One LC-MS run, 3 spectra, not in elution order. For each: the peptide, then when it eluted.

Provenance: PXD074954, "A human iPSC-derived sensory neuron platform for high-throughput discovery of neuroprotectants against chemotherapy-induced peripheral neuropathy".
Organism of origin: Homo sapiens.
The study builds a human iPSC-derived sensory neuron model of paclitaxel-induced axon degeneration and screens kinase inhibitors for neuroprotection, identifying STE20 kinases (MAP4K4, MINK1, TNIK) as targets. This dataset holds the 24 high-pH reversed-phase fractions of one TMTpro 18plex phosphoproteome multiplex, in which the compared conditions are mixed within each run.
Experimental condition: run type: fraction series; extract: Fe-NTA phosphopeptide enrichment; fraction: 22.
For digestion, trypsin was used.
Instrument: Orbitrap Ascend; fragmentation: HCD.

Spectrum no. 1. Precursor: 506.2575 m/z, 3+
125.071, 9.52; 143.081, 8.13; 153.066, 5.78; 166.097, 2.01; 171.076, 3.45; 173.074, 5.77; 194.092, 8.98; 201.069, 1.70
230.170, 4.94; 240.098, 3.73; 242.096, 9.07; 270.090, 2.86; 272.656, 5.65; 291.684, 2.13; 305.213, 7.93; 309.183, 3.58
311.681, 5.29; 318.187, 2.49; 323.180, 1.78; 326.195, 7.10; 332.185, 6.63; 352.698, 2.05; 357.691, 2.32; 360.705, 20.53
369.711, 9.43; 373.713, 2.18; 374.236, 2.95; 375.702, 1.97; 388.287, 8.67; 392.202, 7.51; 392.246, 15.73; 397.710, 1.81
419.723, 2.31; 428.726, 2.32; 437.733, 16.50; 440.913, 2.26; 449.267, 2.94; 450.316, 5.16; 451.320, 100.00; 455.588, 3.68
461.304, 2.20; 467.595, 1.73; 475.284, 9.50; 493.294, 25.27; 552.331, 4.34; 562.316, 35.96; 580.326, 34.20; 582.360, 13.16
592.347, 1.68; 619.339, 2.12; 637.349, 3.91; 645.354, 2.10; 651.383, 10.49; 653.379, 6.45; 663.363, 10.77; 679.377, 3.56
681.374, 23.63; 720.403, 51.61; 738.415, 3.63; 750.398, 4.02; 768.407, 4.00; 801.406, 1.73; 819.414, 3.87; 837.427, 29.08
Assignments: 451.32: y1; 582.36: y2; 291.68: y2++; 392.25: b1; 493.29: b2; 580.33: b3; 681.37: b4; 768.41: b5; 651.38: y3-H3PO4; 326.20: y3-H3PO4++; 738.42: y4-H3PO4; 369.71: y4-H3PO4++; 475.28: b2-H2O; 562.32: b3-H2O; 663.36: b4-H2O; 750.40: b5-H2O; 837.43: b6-H3PO4; 552.33: a3; 653.38: a4; 305.21: intact tag
Peptide matches:
1. (tmtpro)-STSTSS(ph)MK(tmtpro) (98%)
Eluted at 33.0 min

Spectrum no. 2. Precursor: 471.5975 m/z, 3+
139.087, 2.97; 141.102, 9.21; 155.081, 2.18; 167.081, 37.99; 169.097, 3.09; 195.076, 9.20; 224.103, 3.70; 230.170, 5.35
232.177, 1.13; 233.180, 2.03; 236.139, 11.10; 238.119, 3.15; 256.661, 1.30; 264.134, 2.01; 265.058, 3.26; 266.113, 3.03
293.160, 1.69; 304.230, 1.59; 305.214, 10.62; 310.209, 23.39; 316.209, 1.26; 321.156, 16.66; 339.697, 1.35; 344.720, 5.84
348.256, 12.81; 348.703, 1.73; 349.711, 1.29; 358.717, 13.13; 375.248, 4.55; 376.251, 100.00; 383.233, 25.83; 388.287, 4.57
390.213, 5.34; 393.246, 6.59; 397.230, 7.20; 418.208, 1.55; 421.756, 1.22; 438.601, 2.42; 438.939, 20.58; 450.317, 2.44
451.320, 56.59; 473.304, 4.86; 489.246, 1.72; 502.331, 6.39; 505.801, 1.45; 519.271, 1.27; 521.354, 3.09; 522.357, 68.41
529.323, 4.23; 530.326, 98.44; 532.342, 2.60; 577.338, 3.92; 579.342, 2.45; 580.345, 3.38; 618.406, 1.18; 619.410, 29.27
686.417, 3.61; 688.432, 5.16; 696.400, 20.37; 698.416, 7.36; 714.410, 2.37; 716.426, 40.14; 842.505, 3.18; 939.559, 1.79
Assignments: 451.32: y1; 522.36: y2; 619.41: y3; 310.21: y3++; 519.27: y7++; 376.25: b1; 473.30: b2; 530.33: b3; 688.43: y4-H3PO4; 344.72: y4-H3PO4++; 393.25: y5-H3PO4++; 842.51: y6-H3PO4; 421.76: y6-H3PO4++; 939.56: y7-H3PO4; 696.40: b5-H3PO4; 348.26: a1; 502.33: a3; 438.94: parent-H3PO4+++; 141.10: int(PA-CO); 155.08: int(PG); 169.10: int(PA); 265.06: int(PS(ph)); 305.21: intact tag
Peptide matches:
1. (tmtpro)-APGPS(ph)PAK(tmtpro) (99%)
Eluted at 35.2 min

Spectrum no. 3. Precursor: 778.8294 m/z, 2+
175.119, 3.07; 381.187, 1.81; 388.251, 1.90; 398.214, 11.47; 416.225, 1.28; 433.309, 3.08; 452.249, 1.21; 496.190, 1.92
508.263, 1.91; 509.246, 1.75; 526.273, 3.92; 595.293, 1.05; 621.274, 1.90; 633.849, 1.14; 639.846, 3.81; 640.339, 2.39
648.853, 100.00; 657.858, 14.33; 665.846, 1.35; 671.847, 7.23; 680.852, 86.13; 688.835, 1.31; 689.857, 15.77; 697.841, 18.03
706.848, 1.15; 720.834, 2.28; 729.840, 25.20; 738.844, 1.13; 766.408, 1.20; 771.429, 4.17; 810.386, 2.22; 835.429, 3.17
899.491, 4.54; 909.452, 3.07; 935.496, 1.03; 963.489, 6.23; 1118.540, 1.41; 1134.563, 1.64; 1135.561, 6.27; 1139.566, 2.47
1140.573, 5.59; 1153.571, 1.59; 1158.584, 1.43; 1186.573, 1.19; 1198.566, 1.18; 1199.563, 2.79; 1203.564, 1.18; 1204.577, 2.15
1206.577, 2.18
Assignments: 175.12: y1; 496.19: y4; 452.25: b1; 766.41: b4; 398.21: y4-H3PO4; 526.27: y5-H3PO4; 835.43: b5-H3PO4; 963.49: b6-H3PO4; 729.84: parent-H3PO4++
Peptide matches:
1. (tmtpro)-M(ox)VSQS(ph)QPGS(ph)R (95%)
2. (tmtpro)-M(ox)VS(ph)QSQPGS(ph)R (5%)
Positional isomers that this scan does not fully resolve.
Eluted at 24.5 min